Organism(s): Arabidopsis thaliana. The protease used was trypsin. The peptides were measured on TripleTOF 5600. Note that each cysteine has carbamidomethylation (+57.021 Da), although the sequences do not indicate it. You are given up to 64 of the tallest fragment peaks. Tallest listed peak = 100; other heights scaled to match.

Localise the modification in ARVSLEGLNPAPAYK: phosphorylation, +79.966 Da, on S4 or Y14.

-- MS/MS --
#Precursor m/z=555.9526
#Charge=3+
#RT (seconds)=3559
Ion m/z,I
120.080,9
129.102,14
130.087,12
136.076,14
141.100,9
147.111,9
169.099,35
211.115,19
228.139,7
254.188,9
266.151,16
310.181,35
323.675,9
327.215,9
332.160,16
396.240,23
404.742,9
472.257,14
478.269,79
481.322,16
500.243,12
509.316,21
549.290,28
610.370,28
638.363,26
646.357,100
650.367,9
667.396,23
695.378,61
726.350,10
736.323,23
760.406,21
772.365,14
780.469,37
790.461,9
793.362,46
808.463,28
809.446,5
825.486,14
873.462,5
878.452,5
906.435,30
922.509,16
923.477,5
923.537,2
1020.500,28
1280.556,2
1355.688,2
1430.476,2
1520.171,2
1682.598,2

With the modification at S4, the peptide reads ARVS(+79.97)LEGLNPAPAYK. The assignment to S4 agrees with y4 at 478.269, y6 at 646.357 and b7 at 793.362, while the assignment to Y14 does not.

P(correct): 0.99
Fragment assignments: 147.111 [y1], 310.181 [y2], 478.269 [y4], 646.357 [y6], 323.675 [y6²⁺], 760.406 [y7], 327.215 [b3], 793.362 [b7], 906.435 [b8], 1020.500 [b9], 129.102 [y1-H2O], 130.087 [y1-NH3], 211.115 [b2-NH3], 396.240 [b4-H3PO4], 509.316 [b5-H3PO4], 638.363 [b6-H3PO4], 695.378 [b7-H3PO4], 808.463 [b8-H3PO4], 404.742 [b8-H3PO4²⁺], 922.509 [b9-H3PO4], 878.452 [a8], 169.099 [internal PA], 266.151 [internal PAP], 332.160 [internal PAY], 136.076 [imm(Y)]